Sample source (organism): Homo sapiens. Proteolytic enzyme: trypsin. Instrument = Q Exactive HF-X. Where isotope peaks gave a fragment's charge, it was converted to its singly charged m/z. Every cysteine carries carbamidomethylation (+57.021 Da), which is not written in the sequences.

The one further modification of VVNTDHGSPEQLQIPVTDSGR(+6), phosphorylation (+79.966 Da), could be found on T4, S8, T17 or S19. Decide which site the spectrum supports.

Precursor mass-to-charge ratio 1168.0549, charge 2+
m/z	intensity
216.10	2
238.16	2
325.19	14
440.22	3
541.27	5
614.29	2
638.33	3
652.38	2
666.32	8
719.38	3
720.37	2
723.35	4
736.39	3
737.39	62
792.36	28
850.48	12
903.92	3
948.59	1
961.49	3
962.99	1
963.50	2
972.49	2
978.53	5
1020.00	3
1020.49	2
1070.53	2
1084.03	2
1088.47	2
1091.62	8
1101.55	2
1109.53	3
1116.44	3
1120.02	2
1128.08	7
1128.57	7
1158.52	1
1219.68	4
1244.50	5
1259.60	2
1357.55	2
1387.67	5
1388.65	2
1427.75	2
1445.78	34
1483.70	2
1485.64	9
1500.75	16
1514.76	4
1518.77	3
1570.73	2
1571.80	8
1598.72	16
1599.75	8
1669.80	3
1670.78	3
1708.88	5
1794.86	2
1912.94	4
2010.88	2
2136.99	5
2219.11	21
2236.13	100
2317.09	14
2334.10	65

The observation of b6 at 666.32, b7 at 723.35 and y15 at 1669.80 is consistent with S8 and inconsistent with T4. A fit to y7 at 737.39, y13 at 1445.78 and b14 at 1598.72 is obtained with S8 and not with T17. What is seen for y7 at 737.39, y13 at 1445.78 and b14 at 1598.72 fits S8 and does not fit S19. Localized to S8: VVNTDHGS(ph)PEQLQIPVTDSGR(+6).

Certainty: confident, 99%
Assigned peaks:
m/z 238.16: y2
m/z 325.19: y3
m/z 440.22: y4
m/z 541.27: y5
m/z 737.39: y7
m/z 850.48: y8
m/z 978.53: y9
m/z 1091.62: y10
m/z 1219.68: y11
m/z 1445.78: y13
m/z 1669.80: y15
m/z 903.92: y16²⁺
m/z 2136.99: y19
m/z 666.32: b6
m/z 723.35: b7
m/z 1116.44: b10
m/z 1244.50: b11
m/z 1485.64: b13
m/z 1598.72: b14
m/z 1794.86: b16
m/z 719.38: y7-H2O
m/z 720.37: y7-NH3
m/z 1427.75: y13-H2O
m/z 1571.80: y15-H3PO4
m/z 1708.88: y16-H3PO4
m/z 962.99: y18-H3PO4²⁺
m/z 1020.00: y19-H3PO4²⁺
m/z 1109.53: y20-H2O²⁺
m/z 792.36: b8-H3PO4
m/z 1259.60: b12-H3PO4
m/z 1387.67: b13-H3PO4
m/z 1500.75: b14-H3PO4
m/z 1912.94: b18-H3PO4
m/z 1570.73: a14
m/z 216.10: NT internal